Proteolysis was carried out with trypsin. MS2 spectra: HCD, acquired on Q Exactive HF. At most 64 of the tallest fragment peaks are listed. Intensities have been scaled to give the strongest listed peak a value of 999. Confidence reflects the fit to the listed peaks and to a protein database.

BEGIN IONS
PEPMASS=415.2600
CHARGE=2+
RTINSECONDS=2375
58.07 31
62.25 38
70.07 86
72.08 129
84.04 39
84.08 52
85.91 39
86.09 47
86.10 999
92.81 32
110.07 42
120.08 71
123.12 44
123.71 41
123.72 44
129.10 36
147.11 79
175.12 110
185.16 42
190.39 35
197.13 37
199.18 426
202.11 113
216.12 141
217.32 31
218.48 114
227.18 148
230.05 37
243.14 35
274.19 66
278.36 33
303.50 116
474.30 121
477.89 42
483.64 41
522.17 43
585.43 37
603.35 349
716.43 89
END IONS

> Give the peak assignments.
175.12	y1 +R
274.19	y2 +V
474.30	y4 +SI
603.35	y5 +E
716.43	y6 +L
227.18	b2 +IL
199.18	a2
243.14	int(LE)
72.08	imm V
84.04	imm E-H2O
86.10	imm L/I

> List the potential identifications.
ILESIVR (prob. 90%); LILVESR (prob. 5%)
The evidence is split between these peptides.

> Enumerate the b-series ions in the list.
b2.

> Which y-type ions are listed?
y1, y2, y4, y5 and y6.

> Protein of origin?
Importin-13 (cdm, Q9VEC5), residues 87 to 93 (other genes whose proteins hold it: 4).